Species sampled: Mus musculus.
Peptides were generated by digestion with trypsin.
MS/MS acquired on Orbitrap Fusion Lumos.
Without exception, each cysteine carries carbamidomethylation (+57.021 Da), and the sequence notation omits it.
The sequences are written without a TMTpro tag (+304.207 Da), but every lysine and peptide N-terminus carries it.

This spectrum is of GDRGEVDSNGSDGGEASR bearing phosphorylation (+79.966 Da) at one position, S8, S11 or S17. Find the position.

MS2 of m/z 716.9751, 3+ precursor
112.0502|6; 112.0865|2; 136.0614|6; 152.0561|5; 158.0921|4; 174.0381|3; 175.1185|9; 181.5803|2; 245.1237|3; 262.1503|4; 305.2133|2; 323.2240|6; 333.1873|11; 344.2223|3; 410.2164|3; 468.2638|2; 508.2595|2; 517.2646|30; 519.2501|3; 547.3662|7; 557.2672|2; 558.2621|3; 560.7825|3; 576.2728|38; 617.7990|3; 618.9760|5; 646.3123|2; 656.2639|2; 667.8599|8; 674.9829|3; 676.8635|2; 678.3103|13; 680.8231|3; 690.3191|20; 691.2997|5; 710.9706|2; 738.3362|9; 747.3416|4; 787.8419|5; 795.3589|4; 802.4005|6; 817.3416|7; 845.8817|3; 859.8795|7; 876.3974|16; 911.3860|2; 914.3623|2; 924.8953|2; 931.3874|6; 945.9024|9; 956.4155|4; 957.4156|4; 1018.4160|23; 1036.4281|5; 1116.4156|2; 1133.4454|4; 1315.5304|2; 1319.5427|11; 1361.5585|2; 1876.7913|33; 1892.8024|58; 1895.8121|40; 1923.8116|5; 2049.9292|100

Localized to S11: GDRGEVDSNGS[Phospho]DGGEASR. Ion(s) b8^2 at 560.7825, b9^2 at 617.7990 and b10^2 at 646.3123: match for S11, no match for S8. Supporting ion data: y3 at 333.1873, y6 at 576.2728 and y7 at 691.2997. Fit: S11, not S17.

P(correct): 99%
Peak annotations: [(112.0865, "immonium R-NH3"), (158.0921, "y1-NH3"), (175.1185, "y1"), (245.1237, "y2-NH3"), (262.1503, "y2"), (305.2133, "intact tag"), (333.1873, "y3"), (410.2164, "b5^2"), (508.2595, "b7-H2O^2"), (517.2646, "b7^2"), (519.2501, "y5"), (558.2621, "y6-H2O"), (560.7825, "b8^2"), (576.2728, "y6"), (617.7990, "b9^2"), (646.3123, "b10^2"), (680.8231, "b11-H3PO4^2"), (691.2997, "y7"), (710.9706, "p-H2O^3"), (738.3362, "b12-H3PO4^2"), (787.8419, "y16-H3PO4^2"), (795.3589, "b14-H3PO4^2"), (802.4005, "b5-NH3"), (817.3416, "y9-H3PO4"), (859.8795, "b15-H3PO4^2"), (931.3874, "y10-H3PO4"), (1018.4160, "y11-H3PO4"), (1133.4454, "y12-H3PO4"), (1361.5585, "y14-H3PO4")]